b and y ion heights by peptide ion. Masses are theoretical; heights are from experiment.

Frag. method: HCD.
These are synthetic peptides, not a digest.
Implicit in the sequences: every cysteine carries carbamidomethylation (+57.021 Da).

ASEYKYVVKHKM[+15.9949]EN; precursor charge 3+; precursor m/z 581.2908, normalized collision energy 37
133.061,76 y1
159.076,100 b2
262.103,10 y2
288.119,47 b3
337.650,49 y5^2+
401.697,16 y6^2+
409.139,34 y3
421.208,11 b7^2+
451.182,17 b4
500.766,10 y8^2+
537.234,51 y4
579.277,14 b5
582.298,46 y9^2+
603.319,5 b10^2+
646.345,36 y10^2+
667.367,7 b11^2+
674.293,98 y5
727.877,42 y11^2+
742.341,49 b6
792.398,15 y12^2+
802.388,41 y6
835.914,14 y13^2+
841.409,37 b7
901.456,33 y7
940.477,9 b8
1000.524,19 y8
1068.572,2 b9
1163.588,22 y9

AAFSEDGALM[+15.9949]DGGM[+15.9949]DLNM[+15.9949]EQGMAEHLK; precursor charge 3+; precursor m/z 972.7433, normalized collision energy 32
143.081,33 b2
147.113,35 y1
260.197,25 y2
290.150,60 b3
377.182,21 b4
397.256,64 y3
526.298,30 y4
597.336,70 y5
652.292,21 y11^2+
728.376,25 y6
785.397,100 y7
896.887,19 y16^2+
913.456,36 y8
954.400,28 y17^2+
1042.499,46 y9
1084.460,40 y19^2+
1303.577,55 y11
1531.688,17 y13

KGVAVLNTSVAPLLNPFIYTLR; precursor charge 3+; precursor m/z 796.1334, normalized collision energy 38
175.119,39 y1
455.298,12 b5
485.290,7 b10^2+
552.314,18 y4
568.382,11 b6
665.398,22 y5
812.466,19 y6
870.504,14 b9
909.519,100 y7
969.573,20 b10
1023.562,71 y8
1040.610,34 b11
1136.646,20 y9
1249.730,11 y10
1346.783,47 y11

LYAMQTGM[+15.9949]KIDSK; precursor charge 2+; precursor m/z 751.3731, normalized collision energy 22
147.113,8 y1
234.145,100 y2
277.155,12 b2
348.192,23 b3
349.172,25 y3
607.291,8 b5
613.299,59 y11^2+
694.831,27 y12^2+
794.408,22 y7
895.455,27 y8
1023.514,12 y9
1153.574,9 b10
1154.554,22 y10
1225.592,25 y11
1268.601,67 b11

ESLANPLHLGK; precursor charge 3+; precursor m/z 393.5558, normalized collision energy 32
147.113,11 y1
204.134,17 y2
217.082,5 b2
227.642,5 y4^2+
284.184,2 y5^2+
317.218,23 y3
332.711,90 y6^2+
389.732,15 y7^2+
425.251,7 y8^2+
454.277,52 y4
481.793,1 y9^2+
515.246,2 b5
567.361,24 y5
664.414,100 y6
778.457,9 y7
849.494,7 y8

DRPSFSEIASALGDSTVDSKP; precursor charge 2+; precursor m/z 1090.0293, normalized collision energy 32
116.071,4 y1
244.166,23 y2
272.135,19 b2
331.198,9 y3
446.225,14 y4
603.289,10 b5
637.822,10 b12^2+
723.847,9 b14^2+
733.373,19 y7
819.363,45 b7
932.447,46 b8
1003.484,66 b9
1032.498,15 b20^2+
1032.516,15 y20^2+
1089.542,12 y11
1090.516,37 b10
1161.553,86 b11
1247.611,10 y13
1274.638,100 b12
1331.659,35 b13
1446.686,95 b14
1533.718,19 b15
1634.766,35 b16
1733.834,46 b17
1848.861,83 b18
1935.893,34 b19

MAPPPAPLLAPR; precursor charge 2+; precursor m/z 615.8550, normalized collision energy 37
175.119,4 y1
203.085,4 b2
272.172,2 y2
300.138,3 b3
333.719,24 y6^2+
343.209,4 y3
369.237,3 y7^2+
417.763,12 y8^2+
456.293,7 y4
466.290,100 y9^2+
514.816,13 y10^2+
569.377,3 y5
666.430,33 y6
737.467,9 y7
834.520,76 y8
931.572,40 y9
1028.625,8 y10

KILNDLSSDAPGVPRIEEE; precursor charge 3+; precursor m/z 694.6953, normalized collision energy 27
148.060,8 y1
242.186,2 b2
277.103,2 y2
349.216,1 b6^2+
355.270,4 b3
386.695,7 y6^2+
392.732,5 b7^2+
406.146,1 y3
436.230,1 y7^2+
469.313,2 b4
493.761,9 b9^2+
513.267,100 y9^2+
529.280,4 b10^2+
548.785,4 y10^2+
577.806,3 b11^2+
584.340,6 b5
606.317,3 b12^2+
655.851,2 b13^2+
675.331,1 y5
697.424,9 b6
772.384,81 y6
782.428,1 b15^2+
784.456,5 b7
838.970,2 b16^2+
871.452,6 y7
903.491,6 b17^2+
928.473,19 y8
968.013,5 b18^2+
986.515,23 b9
1025.526,51 y9
1057.552,37 b10
1096.563,2 y10
1211.627,7 b12
1310.695,1 b13

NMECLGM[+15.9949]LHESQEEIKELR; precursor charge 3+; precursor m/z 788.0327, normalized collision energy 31
175.119,20 y1
246.091,94 b2
288.203,55 y2
329.716,2 y5^2+
375.133,58 b3
417.246,20 y3
535.164,13 b4
545.341,31 y4
566.304,7 y9^2+
630.825,12 y10^2+
648.248,2 b5
658.425,20 y5
699.355,47 y11^2+
755.897,30 y12^2+
787.467,18 y6
829.414,14 y13^2+
857.925,100 y14^2+
914.467,51 y15^2+
916.510,20 y7
994.482,73 y16^2+
1044.568,9 y8
1059.004,77 y17^2+
1131.600,39 y9
1260.643,29 y10
1397.702,19 y11
1510.786,3 y12

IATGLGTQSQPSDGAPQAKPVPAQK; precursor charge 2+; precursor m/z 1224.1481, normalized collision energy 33
147.113,1 y1
185.128,3 b2
275.171,7 y2
286.176,1 b3
343.198,12 b4
346.208,6 y3
443.261,100 y4
456.282,6 b5
513.303,3 b6
542.330,4 y5
596.346,10 y12^2+
614.351,4 b7
639.382,52 y6
697.375,1 y14^2+
742.409,6 b8
745.902,5 y15^2+
767.477,16 y7
829.441,6 b9
838.515,8 y8
957.500,8 b10
966.573,1 y9
968.000,1 y19^2+
996.511,3 y20^2+
1063.626,38 y10
1081.564,2 y22^2+
1132.088,2 y23^2+
1134.663,3 y11
1191.684,25 y12
1256.612,2 b13
1306.711,5 y13
1384.670,3 b15
1393.743,4 y14
1490.796,56 y15
1618.855,2 y16
1705.887,7 y17
1833.945,1 y18
1992.015,1 y20

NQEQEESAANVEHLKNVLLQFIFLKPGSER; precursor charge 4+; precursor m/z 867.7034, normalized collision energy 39
175.119,16 y1
225.126,1 y6^3+
243.109,50 b2
273.138,1 y5^2+
304.162,1 y2
337.185,4 y6^2+
372.151,21 b3
391.194,2 y3
448.215,4 y4
467.261,6 y8^2+
500.210,3 b4
523.803,4 y9^2+
545.268,100 y5
597.338,5 y10^2+
629.253,1 b5
673.363,37 y6
717.909,2 y12^2+
786.447,27 y7
881.007,2 y15^2+
904.173,1 y24^3+
933.515,56 y8
945.054,3 y16^2+
1001.596,1 y17^2+
1046.599,25 y9
1070.125,2 y18^2+
1134.647,2 y19^2+
1193.668,23 y10
1276.721,2 y22^2+
1321.726,15 y11
1355.756,2 y24^2+
1434.810,9 y12
1547.894,5 y13
1646.963,2 y14
1761.006,3 y15
1889.101,1 y16

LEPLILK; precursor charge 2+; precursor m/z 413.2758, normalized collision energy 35
147.113,46 y1
243.134,62 b2
243.686,1 y4^2+
260.197,83 y2
292.213,54 y5^2+
340.187,5 b3
373.281,59 y3
453.271,4 b4
486.365,28 y4
566.355,1 b5
583.418,100 y5
712.460,4 y6

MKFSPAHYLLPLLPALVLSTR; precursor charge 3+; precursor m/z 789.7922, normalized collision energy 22
260.143,4 b2
276.167,1 y2
363.199,4 y3
400.200,1 b7^2+
428.766,50 y8^2+
476.283,5 y4
481.731,1 b8^2+
485.308,7 y9^2+
538.273,10 b9^2+
575.351,7 y5
590.377,33 y11^2+
594.815,39 b10^2+
643.342,9 b11^2+
646.919,5 y12^2+
688.435,6 y6
699.884,30 b12^2+
756.426,88 b13^2+
759.472,3 y7
804.952,2 b14^2+
840.471,3 b15^2+
856.525,100 y8
897.013,3 b16^2+
946.547,2 b17^2+
969.609,8 y9
1054.617,4 y19^2+
1075.539,3 b9
1082.693,2 y10
1179.746,19 y11
1188.623,21 b10
1398.760,2 b12
1511.844,8 b13